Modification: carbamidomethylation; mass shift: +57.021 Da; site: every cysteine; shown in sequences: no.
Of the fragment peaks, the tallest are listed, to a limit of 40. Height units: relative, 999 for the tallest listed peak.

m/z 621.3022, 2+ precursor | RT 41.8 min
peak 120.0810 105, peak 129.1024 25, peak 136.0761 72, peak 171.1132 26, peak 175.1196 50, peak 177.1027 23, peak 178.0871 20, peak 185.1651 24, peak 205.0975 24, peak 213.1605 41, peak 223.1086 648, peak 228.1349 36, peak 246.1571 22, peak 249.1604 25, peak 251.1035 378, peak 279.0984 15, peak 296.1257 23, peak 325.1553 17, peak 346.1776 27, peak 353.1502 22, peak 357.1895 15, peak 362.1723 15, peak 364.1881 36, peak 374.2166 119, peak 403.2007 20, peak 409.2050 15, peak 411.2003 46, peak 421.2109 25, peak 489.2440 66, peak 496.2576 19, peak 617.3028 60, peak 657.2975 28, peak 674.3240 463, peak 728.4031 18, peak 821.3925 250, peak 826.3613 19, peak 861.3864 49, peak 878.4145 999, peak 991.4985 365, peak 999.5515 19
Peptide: SYLGFGQDQAR, probability 99%
PTMs: none
Elemental formula: C54H80N16O18
Precursor error: +5.0 ppm
Explained intensity: 92%
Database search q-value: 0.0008
Measured neutral mass: 1240.590 Da
Fragment annotation: Imm-F (120.0810), Imm-Y (136.0761), LG internal (171.1132), y1 (175.1196), GF-CO internal (177.1027), GF internal (205.0975), a2 (223.1086), y2 (246.1571), b2 (251.1035), b3-H2O (346.1776), y3-NH3 (357.1895), b3 (364.1881), y3 (374.2166), b4-H2O (403.2007), y7 2+ (411.2003), b4 (421.2109), y4 (489.2440), y9 2+ (496.2576), y5 (617.3028), y6-NH3 (657.2975), y6 (674.3240), y7 (821.3925), y8-NH3 (861.3864), y8 (878.4145), y9 (991.4985)

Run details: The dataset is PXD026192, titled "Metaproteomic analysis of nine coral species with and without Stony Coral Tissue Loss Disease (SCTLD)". Sample details: organism: Diploria labyrinthiformis; material: coral nubbin (tissue with skeleton). Proteins were subjected to digestion with trypsin. The instrument used was Orbitrap Fusion Lumos.